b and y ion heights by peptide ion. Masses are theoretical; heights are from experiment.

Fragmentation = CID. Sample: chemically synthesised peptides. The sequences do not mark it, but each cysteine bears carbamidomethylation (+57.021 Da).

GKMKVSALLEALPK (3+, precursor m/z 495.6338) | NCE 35
159.086	30	b3^2+
186.124	110	b2
214.647	150	y4^2+
244.166	220	y2
272.667	60	b5^2+
279.168	140	y5^2+
316.183	40	b6^2+
317.164	50	b3
335.710	220	y6^2+
351.702	20	b7^2+
357.250	120	y3
392.252	110	y7^2+
408.244	390	b8^2+
427.771	120	y8^2+
428.287	410	y4
445.259	170	b4
464.786	569	b9^2+
471.287	170	y9^2+
520.821	80	y10^2+
529.307	160	b10^2+
544.328	80	b5
557.329	879	y5
564.826	110	b11^2+
584.869	140	y11^2+
621.368	430	b12^2+
631.360	110	b6
650.389	999	y12^2+
670.413	799	y6
702.397	190	b7
714.436	50	y13^2+
783.497	120	y7
815.481	270	b8
854.535	40	y8
928.565	40	b9
941.567	30	y9
1040.635	30	y10
1057.607	10	b10

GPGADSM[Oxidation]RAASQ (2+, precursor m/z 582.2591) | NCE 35
212.103	222	b3
234.108	621	y2
283.140	178	b4
305.146	89	y3
376.183	133	y4
383.679	44	y7^2+
398.167	311	b5
465.709	289	b10^2+
476.711	67	y9^2+
485.199	67	b6
505.222	333	y10^2+
509.225	555	b11^2+
532.284	155	y5
553.748	22	y11^2+
679.319	289	y6
766.351	755	y7
788.336	111	b8
859.373	244	b9
881.378	599	y8
930.410	888	b10
952.415	111	y9
1009.437	200	y10
1017.442	999	b11

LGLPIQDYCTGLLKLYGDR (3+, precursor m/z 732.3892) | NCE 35
284.197	28	b3
622.392	14	b6
623.315	28	y5
787.388	127	y13^2+
843.468	42	b15^2+
851.417	183	y14^2+
907.959	84	y15^2+
956.485	999	y16^2+
1011.024	28	b18^2+
1013.027	14	y17^2+
1041.538	42	y18^2+

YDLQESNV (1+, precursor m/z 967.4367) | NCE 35
279.098	20	b2
319.161	20	y3
392.182	30	b3
448.204	70	y4
520.240	270	b4
576.262	200	y5
649.283	719	b5
689.346	230	y6
736.315	470	b6
804.373	100	y7
850.358	999	b7

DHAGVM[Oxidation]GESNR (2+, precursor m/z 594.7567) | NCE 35
175.119	24	y1
253.093	740	b2
289.162	35	y2
324.130	317	b3
376.194	153	y3
381.152	94	b4
468.714	24	y9^2+
480.220	247	b5
505.237	71	y4
537.243	576	y10^2+
562.258	999	y5
627.255	106	b6
684.277	12	b7
709.293	400	y6
808.362	106	y7
813.320	129	b8
865.383	787	y8
900.352	24	b9
936.420	987	y9
1014.395	59	b10

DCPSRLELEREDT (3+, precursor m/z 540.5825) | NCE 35
276.065	90	b2
429.692	10	b7^2+
486.234	10	b8^2+
502.748	20	y8^2+
520.236	20	y4
649.279	10	y5
672.841	999	y11^2+
750.841	20	b12^2+
762.363	20	y6

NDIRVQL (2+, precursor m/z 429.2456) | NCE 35
132.102	155	y1
230.077	338	b2
258.169	14	y4^2+
260.160	84	y2
299.669	42	b5^2+
314.711	56	y5^2+
343.161	310	b3
359.229	98	y3
363.698	999	b6^2+
372.224	324	y6^2+
499.262	127	b4
515.330	422	y4
598.331	127	b5
628.414	633	y5
726.389	394	b6
743.441	98	y6

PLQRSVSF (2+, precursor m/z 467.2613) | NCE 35
166.086	320	y1
211.144	280	b2
248.156	10	b4^2+
253.118	669	y2
291.672	50	b5^2+
339.203	120	b3
341.206	230	b6^2+
352.187	20	y3
362.193	70	y6^2+
384.722	689	b7^2+
418.735	50	y7^2+
439.219	20	y4
495.304	100	b4
582.336	120	b5
595.320	190	y5
681.404	969	b6
723.378	999	y6
768.436	360	b7
836.462	180	y7

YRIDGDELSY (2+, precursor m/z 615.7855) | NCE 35
182.081	120	y1
269.113	410	y2
303.156	20	b5^2+
320.172	30	b2
382.197	50	y3
425.190	30	b7^2+
433.256	40	b3
481.733	140	b8^2+
511.240	130	y4
525.249	500	b9^2+
534.254	50	y9^2+
548.283	90	b4
605.304	20	b5
626.267	10	y5
683.288	70	y6
720.331	110	b6
798.315	30	y7
849.374	230	b7
911.399	40	y8
962.458	999	b8
1049.490	599	b9

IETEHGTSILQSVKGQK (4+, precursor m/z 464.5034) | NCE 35
243.134	90	b2
444.269	30	y8^2+
500.811	20	y9^2+
504.611	20	y14^3+
538.293	999	y15^3+
544.327	20	y10^2+
581.307	430	y16^3+
594.851	20	y11^2+
623.362	70	y12^2+
646.388	20	y6
691.891	30	y13^2+

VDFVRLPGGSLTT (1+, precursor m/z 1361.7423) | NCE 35
617.341	50	b5
632.325	40	y7
730.425	30	b6
745.409	20	y8
884.499	20	b8
901.510	10	y9
1000.579	30	y10
1028.552	20	b10
1141.636	20	b11
1147.647	999	y11
1242.684	60	b12

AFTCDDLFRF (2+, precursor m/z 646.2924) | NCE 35
219.113	10	b2
320.160	20	b3
322.187	50	y2
469.256	50	y3
537.240	170	y8^2+
563.753	999	b9^2+
582.340	20	y4
595.218	10	b5
610.774	20	y9^2+
697.367	20	y5
812.394	30	y6
823.329	20	b7
970.398	20	b8
972.424	40	y7
1073.472	50	y8
1126.499	30	b9

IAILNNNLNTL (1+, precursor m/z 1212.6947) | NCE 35
525.340	30	b5
574.320	10	y5
639.382	80	b6
688.362	80	y6
753.425	240	b7
802.405	160	y7
866.509	509	b8
915.489	350	y8
980.552	480	b9
1028.573	280	y9
1081.600	999	b10
1099.611	20	y10

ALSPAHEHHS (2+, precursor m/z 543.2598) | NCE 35
185.128	50	b2
243.109	120	y2
272.160	50	b3
323.638	50	y5^2+
359.157	30	y6^2+
369.213	30	b4
380.168	110	y3
407.683	779	y7^2+
422.209	50	b8^2+
451.199	999	y8^2+
490.738	979	b9^2+
507.741	310	y9^2+
509.210	150	y4
577.309	50	b6
646.269	90	y5
706.352	120	b7
717.306	50	y6
814.359	370	y7
843.411	230	b8
901.391	130	y8
980.470	20	b9